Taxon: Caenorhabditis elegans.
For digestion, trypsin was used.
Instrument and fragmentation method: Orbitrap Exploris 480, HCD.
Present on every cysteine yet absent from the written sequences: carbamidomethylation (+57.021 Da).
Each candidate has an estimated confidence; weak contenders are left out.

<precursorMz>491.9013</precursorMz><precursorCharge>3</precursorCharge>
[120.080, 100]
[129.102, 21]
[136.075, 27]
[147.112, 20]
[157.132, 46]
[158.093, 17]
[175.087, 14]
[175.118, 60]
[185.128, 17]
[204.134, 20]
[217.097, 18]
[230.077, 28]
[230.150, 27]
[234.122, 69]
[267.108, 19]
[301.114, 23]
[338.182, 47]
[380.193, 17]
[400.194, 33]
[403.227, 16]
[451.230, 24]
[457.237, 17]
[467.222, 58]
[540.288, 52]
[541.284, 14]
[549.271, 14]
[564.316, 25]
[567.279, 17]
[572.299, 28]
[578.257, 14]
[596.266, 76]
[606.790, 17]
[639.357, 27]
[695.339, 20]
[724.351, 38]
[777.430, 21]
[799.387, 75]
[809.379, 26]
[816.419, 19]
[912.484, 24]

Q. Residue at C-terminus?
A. Arginine, R.

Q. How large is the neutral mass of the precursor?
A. The m/z less the proton mass (1.00728), all multiplied by 3, is 1472.682 Da.

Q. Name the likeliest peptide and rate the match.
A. NFDNALCVHVER 99%

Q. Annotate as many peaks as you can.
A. 120.080 [immonium F], 157.132 [internal AL-CO], 158.093 [y1-NH3], 175.118 [y1], 185.128 [internal AL], 230.077 [internal DN], 234.122 [a2], 301.114 [internal DNA], 400.194 [y6++], 403.227 [y3], 540.288 [y4], 549.271 [y9++], 606.790 [y10++], 639.357 [y5], 799.387 [y6], 912.484 [y7]

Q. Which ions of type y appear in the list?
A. y1, y3, y4, y5, y6, y7, y9 and y10.